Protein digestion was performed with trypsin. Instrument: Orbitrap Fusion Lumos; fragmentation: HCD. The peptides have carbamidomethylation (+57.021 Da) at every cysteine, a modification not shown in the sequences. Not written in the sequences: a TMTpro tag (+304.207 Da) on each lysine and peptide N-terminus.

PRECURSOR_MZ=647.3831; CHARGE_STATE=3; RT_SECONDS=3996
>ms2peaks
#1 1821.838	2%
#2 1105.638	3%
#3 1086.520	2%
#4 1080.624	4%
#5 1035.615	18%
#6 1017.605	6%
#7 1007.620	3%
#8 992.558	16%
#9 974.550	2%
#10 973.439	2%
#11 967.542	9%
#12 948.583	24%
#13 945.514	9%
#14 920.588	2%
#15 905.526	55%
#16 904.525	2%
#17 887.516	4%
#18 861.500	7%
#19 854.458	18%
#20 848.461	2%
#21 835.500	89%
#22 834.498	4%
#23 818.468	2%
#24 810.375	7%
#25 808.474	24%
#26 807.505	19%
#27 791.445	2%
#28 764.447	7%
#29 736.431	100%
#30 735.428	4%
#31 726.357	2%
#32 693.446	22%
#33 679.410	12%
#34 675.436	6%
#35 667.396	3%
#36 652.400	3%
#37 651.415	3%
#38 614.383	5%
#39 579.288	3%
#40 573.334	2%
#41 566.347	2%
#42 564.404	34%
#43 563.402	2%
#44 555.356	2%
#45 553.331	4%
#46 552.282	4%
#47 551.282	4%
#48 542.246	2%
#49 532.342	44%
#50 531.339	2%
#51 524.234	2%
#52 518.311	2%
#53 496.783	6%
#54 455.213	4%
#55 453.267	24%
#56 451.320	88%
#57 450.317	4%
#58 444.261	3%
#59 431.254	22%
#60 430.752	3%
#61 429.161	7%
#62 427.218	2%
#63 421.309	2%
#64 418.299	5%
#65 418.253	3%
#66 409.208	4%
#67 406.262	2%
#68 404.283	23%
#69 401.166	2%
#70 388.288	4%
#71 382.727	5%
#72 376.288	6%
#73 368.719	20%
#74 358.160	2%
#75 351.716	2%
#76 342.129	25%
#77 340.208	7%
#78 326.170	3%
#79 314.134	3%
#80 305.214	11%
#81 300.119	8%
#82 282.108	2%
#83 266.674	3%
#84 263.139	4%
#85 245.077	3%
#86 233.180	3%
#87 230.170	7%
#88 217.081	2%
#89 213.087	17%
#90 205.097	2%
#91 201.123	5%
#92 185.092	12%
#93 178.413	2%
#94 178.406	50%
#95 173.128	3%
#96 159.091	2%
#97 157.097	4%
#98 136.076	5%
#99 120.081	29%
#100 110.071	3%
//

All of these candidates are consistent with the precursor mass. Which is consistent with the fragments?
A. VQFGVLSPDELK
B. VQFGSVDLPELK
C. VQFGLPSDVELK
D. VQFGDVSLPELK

A = VQFGVLSPDELK.

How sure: very high
Assigned peaks: 120.081 = immonium F; 157.097 = internal-GV; 173.128 = internal-LS-CO; 185.092 = internal-SP; 201.123 = internal-LS; 205.097 = internal-FG; 213.087 = internal-PD; 217.081 = internal-DE-CO; 245.077 = internal-DE; 282.108 = internal-SPD-H2O; 300.119 = internal-SPD; 305.214 = whole tag; 342.129 = internal-PDE; 358.160 = internal-DEL; 376.288 = a1+; 404.283 = b1+; 429.161 = internal-SPDE; 444.261 = y5-H2O++; 451.320 = y1+; 453.267 = y5++; 455.213 = internal-PDEL; 496.783 = y6++; 532.342 = b2+; 553.331 = y7++; 564.404 = y2+; 651.415 = a3+; 675.436 = y3-H2O+; 679.410 = b3+; 693.446 = y3+; 736.431 = b4+; 791.445 = y4-NH3+; 807.505 = a5+; 808.474 = y4+; 818.468 = b5-NH3+; 835.500 = b5+; 887.516 = y5-H2O+; 905.526 = y5+; 920.588 = a6+; 948.583 = b6+; 974.550 = y6-H2O+; 992.558 = y6+; 1007.620 = a7+; 1017.605 = b7-H2O+; 1035.615 = b7+; 1105.638 = y7+